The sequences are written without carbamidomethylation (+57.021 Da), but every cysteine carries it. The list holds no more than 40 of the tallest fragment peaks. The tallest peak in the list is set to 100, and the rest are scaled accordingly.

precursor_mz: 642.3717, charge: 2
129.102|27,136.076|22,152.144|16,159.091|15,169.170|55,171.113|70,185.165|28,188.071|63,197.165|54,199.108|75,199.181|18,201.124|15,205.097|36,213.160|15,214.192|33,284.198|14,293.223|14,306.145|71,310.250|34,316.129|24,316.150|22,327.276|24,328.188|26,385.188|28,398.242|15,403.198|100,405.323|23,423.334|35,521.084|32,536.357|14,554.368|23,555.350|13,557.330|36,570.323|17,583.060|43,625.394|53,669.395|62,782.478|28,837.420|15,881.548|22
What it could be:
  VINKVDLVPTW, 0.99
Bond coverage: 7 of 10
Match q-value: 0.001
Observed mass: 1282.729 Da
Specificity: one end was not made by the enzyme
Order not fixed by the main ion series: V1-I2, N3-V5
Peak annotations:
- y3+, 403.198
- y2+, 306.145
- b6+, 669.395
- y1+, 205.097
- b7+, 782.478
- y3-H2O+, 385.188
- a2+, 185.165
- VDL internal, 328.188
- b5+, 554.368
- b8+, 881.548
- W immonium, 159.091
- b2+, 213.160
- b5-H2O+, 536.357

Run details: Taxon: Caenorhabditis elegans. Sample conditions: strain: syp-4::ha(ie29); gfp::cosa-1(meIs8); genotype: HA-tagged SYP-4, GFP-tagged COSA-1; material: meiotic nuclei from germline; time: young adult (48 hours after L1); medium: peptone-enriched nematode growth medium with E. coli OP50; treatment: bait: anti-HA antibody (SYP-4::HA); extract: anti-HA immunoprecipitation, in-gel digestion. Protease used: chymotrypsin.